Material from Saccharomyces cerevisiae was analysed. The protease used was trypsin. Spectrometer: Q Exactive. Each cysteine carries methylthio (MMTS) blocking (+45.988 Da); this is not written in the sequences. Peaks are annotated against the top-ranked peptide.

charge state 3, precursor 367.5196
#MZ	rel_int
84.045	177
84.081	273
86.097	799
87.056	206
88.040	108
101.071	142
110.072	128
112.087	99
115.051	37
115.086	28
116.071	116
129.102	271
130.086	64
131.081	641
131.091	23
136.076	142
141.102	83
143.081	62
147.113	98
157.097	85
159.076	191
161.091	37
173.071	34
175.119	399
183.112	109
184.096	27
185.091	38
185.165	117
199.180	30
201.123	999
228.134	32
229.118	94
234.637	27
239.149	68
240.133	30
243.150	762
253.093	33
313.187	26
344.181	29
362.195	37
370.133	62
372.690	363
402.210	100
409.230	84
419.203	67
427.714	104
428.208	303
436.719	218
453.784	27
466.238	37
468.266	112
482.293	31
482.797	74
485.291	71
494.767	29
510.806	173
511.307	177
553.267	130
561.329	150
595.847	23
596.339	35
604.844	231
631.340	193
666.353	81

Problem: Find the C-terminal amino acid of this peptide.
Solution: Arginine [R].

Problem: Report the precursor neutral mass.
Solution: Neutral mass = 3 × (m/z − 1.00728) = 1099.537 Da.

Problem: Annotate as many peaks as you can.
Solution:
201.123: a2
86.097: imm L/I
243.150: y4^2+
175.119: y1
372.690: y7^2+
428.208: y8-17^2+
436.719: y8^2+
84.045: imm Q-17
101.071: imm Q
468.266: y4-17
88.040: a1
427.714: y8-18^2+
112.087: imm R-17
229.118: b2
485.291: y4
344.181: y6^2+
234.637: y4-17^2+

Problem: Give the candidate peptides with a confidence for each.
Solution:
1. DLQGSDGPRR | 99%

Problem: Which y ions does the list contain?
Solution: y1, y4, y6, y7 and y8.

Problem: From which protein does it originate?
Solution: E3 ubiquitin-protein ligase RSP5 (RSP5, P39940), residues 750 to 759.

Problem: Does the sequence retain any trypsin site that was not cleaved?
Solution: Cleavage was missed after R9, for a total of 1.

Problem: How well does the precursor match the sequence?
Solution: Compared with the calculated m/z (367.5196), the error amounts to -0.1 ppm.